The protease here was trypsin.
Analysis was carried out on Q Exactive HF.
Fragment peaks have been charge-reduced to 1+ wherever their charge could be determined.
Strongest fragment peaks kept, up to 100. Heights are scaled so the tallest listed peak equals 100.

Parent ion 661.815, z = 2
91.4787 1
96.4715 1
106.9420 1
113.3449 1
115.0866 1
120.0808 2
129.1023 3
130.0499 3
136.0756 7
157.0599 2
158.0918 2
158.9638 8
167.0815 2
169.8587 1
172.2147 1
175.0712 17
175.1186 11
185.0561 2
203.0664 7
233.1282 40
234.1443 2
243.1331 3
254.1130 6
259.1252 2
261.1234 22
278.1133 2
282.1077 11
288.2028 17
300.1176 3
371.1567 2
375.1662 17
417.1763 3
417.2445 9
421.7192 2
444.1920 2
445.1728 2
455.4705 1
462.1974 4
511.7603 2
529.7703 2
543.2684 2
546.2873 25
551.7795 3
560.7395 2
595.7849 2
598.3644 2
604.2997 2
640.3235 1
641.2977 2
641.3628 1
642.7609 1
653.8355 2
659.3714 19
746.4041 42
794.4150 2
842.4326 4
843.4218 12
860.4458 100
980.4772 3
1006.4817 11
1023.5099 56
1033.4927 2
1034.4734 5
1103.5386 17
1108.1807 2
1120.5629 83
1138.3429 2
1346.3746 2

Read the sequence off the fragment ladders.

The precursor ion at m/z 661.815 carries charge 2+, so its neutral mass is 1321.615 Da.

y ladder, read from the C-terminal end, beginning with water plus a proton (19.018):
y1 175.1186: +156.1008 = R
y2 288.2028: +113.0842 = L/I
y3 417.2445: +129.0417 = E
y4 546.2873: +129.0428 = E
y5 659.3714: +113.0841 = L/I
y6 746.4041: +87.0327 = S
y7 860.4458: +114.0417 = N
y8 1023.5099: +163.0641 = Y
y9 1120.5629: +97.0530 = P
Delta (MH+ - last y): 202.06 = a mass that would fit A + M, or C + V, or D + S

b series, read from the N-terminus, beginning at a proton (1.007):
b2 203.0664: +202.0591 = a mass that would fit A + M, or C + V, or D + S
b3 300.1176: +97.0512 = P

What the steps support is <202.0591>PYNSLEELR; they leave the rest open. Each L may be isoleucine.

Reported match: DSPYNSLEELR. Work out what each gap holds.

DS weighs 202.059, for the gap of 202.0591.
Peptide mass: 1321.615 Da (calculated).

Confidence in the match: 99%
Annotation:
Imm-Y: 136.0756
y1-NH3: 158.0918
a2: 175.0712
y1: 175.1186
b2-H2O: 185.0561
b2: 203.0664
PY-CO internal: 233.1282
LE internal: 243.1331
PY internal: 261.1234
YN internal: 278.1133
b3-H2O: 282.1077
y2: 288.2028
b3: 300.1176
PYN internal: 375.1662
y3: 417.2445
y7-H2O++: 421.7192
b4-H2O: 445.1728
SPYN internal: 462.1974
y4: 546.2873
y9-H2O++: 551.7795
y10-NH3++: 595.7849
y10++: 604.2997
y5-H2O: 641.3628
y5: 659.3714
y6: 746.4041
y7-H2O: 842.4326
y7-NH3: 843.4218
y7: 860.4458
y8-NH3: 1006.4817
y8: 1023.5099
y9-NH3: 1103.5386
y9: 1120.5629